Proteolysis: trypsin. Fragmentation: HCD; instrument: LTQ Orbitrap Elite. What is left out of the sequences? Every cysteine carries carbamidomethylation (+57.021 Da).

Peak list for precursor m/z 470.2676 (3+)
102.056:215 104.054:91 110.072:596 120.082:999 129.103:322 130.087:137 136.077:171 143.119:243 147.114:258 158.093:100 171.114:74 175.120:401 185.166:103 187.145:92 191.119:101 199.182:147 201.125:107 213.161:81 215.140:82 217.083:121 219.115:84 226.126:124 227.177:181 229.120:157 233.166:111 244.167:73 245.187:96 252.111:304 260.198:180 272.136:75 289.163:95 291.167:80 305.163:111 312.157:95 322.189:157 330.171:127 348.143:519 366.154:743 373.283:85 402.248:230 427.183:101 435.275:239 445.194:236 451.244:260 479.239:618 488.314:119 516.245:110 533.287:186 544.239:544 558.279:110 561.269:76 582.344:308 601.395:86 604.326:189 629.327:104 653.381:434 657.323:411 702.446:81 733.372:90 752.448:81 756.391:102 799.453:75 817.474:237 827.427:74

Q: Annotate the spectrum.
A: 110.072 (imm H), 129.103 (y1-H2O), 130.087 (y1-NH3), 147.114 (y1), 187.145 (y3²⁺), 252.111 (b2), 260.198 (y2), 312.157 (int(IDT-H2O)), 330.171 (int(IDT)), 348.143 (b3-H2O), 366.154 (b3), 373.283 (y3), 445.194 (int(DTLD)), 451.244 (a4), 479.239 (b4), 488.314 (y4), 601.395 (y5), 702.446 (y6), 817.474 (y7)

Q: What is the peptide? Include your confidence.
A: HNNIIDTLDLLK
P(correct): 99%
Other contenders: none in contention